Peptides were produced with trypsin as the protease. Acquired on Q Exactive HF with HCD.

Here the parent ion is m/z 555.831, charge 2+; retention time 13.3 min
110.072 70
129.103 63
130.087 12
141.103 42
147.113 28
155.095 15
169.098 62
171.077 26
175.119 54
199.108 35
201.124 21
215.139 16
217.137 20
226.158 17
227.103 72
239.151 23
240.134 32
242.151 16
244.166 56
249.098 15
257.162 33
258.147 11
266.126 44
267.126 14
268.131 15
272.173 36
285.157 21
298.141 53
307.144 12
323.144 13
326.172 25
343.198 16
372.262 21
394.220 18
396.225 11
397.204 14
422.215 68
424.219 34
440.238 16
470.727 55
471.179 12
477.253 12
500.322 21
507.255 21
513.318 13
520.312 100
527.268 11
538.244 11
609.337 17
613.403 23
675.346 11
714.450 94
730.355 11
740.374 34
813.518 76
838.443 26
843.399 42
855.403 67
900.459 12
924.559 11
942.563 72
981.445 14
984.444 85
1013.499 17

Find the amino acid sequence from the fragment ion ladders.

The precursor sits at m/z 555.831 with charge 2+, so the neutral mass is 1109.647 Da.

y ladder as read from the C-terminus, with water plus a proton (19.018) as the base:
y1 147.113: +128.095 = K
y2 244.166: +97.053 = P
y3 372.262: +128.096 = K
y4 500.322: +128.060 = Q
y5 613.403: +113.081 = L/I
y6 714.450: +101.047 = T
y7 813.518: +99.068 = V
y8 942.563: +129.045 = E
Intact peptide (MH+) less the final y ion: 168.09 = possibly A + P (order not shown)

b ladder (N-terminus first), start = proton (1.007):
b2 169.098: +168.091 = possibly A + P (order not shown)
b3 298.141: +129.043 = E
b4 397.204: +99.063 = V

Together the steps give {168.091}EVTLQKPK, with each open stretch written as its mass. Read L as L or I.

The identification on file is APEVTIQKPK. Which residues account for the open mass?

168.091: AP, 168.090 by calculation
Total: 1109.644 Da calculated, 1109.647 Da from the precursor.

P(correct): 99%
Peak labels:
- 129.10: y1-H2O
- 130.09: y1-NH3
- 141.10: a2
- 147.11: y1
- 169.10: b2
- 244.17: y2
- 298.14: b3
- 326.17: internal-PEV
- 343.20: internal-TIQ
- 372.26: y3
- 397.20: b4
- 500.32: y4
- 520.31: y9 2+
- 613.40: y5
- 714.45: y6
- 813.52: y7
- 924.56: y8-H2O
- 942.56: y8
Apparently also in the isolation window: KEDMTYAVR (2+, m/z 556.77): y1 175.12, b2 258.15, y5 609.34, y6 740.37, y7 855.40, y8 984.44